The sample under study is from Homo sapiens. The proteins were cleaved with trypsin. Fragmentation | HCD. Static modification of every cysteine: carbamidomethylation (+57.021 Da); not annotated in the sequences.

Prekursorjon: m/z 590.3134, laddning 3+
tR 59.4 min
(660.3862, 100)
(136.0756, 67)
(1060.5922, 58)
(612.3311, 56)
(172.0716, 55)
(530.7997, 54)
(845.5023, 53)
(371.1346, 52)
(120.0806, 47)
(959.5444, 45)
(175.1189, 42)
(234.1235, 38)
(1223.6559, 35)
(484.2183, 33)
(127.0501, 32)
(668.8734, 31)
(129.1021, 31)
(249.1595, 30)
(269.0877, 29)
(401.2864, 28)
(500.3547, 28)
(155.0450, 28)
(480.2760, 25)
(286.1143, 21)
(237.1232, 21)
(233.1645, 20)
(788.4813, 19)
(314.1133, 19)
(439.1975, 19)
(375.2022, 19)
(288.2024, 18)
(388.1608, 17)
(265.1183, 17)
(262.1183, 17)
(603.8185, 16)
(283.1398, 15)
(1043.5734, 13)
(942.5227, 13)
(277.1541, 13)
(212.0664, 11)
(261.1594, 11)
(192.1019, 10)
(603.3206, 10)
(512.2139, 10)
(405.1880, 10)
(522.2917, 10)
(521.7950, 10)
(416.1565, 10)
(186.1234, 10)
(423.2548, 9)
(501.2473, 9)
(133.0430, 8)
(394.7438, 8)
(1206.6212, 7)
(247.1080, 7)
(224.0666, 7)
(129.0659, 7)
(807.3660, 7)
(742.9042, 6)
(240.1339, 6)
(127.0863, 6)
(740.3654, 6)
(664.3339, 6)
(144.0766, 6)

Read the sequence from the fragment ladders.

The precursor at m/z 590.3134, charge 3+, has a neutral mass of 1767.918 Da.

Take water plus a proton (19.018) as the start and read the y series from the C-terminus:
y1 175.1189: +156.1011 = R
y2 288.2024: +113.0835 = L/I
y3 401.2864: +113.0840 = L/I
y4 500.3547: +99.0683 = V
y5 660.3862: +160.0315 = C(+57.02)
y6 788.4813: +128.0951 = K
y7 845.5023: +57.0210 = G
y8 959.5444: +114.0421 = N
y9 1060.5922: +101.0478 = T
y10 1223.6559: +163.0637 = Y
How far from the last y ion to MH+? 545.27 = a stretch of undetermined residues

b ions, from the N-terminus, starting at a proton (1.007):
b2 172.0716: +171.0643 = a gap, perhaps G + N
b3 286.1143: +114.0427 = N

Given the precursor mass, the b ion at 286.1143 and the y ion at 1223.6559 break bonds that are 260.16 apart: a gap, perhaps F + L/I

Putting the steps together: [171.0643 Da]N[260.16 Da]YTNGKCVLLR. This is not a full sequence. Read L as L or I.

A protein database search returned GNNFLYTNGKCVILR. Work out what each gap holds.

171.0643: GN, 171.064 by calculation
260.16: FL, 260.152 by calculation
The whole peptide comes to 1767.909 Da, against 1767.918 measured.

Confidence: secure, 99%
Fragment assignments:
* 175.12 = y1
* 288.20 = y2
* 401.29 = y3
* 500.35 = y4
* 660.39 = y5
* 788.48 = y6
* 394.74 = y6++
* 845.50 = y7
* 423.25 = y7++
* 959.54 = y8
* 480.28 = y8++
* 1060.59 = y9
* 530.80 = y9++
* 1223.66 = y10
* 612.33 = y10++
* 668.87 = y11++
* 172.07 = b2
* 286.11 = b3
* 942.52 = y8-NH3
* 1043.57 = y9-NH3
* 521.80 = y9-H2O++
* 522.29 = y9-NH3++
* 1206.62 = y10-NH3
* 603.32 = y10-H2O++
* 603.82 = y10-NH3++
* 155.05 = b2-NH3
* 269.09 = b3-NH3
* 416.16 = b4-NH3
* 144.08 = a2
* 186.12 = int GK
* 233.16 = int FL-CO
* 234.12 = int NF-CO
* 237.12 = int YT-CO
* 247.11 = int YT-H2O
* 249.16 = int LY-CO
* 261.16 = int FL
* 262.12 = int NF
* 265.12 = int YT
* 277.15 = int LY
* 375.20 = int NFL
* 120.08 = imm. F
* 133.04 = imm. C(cam)
* 136.08 = imm. Y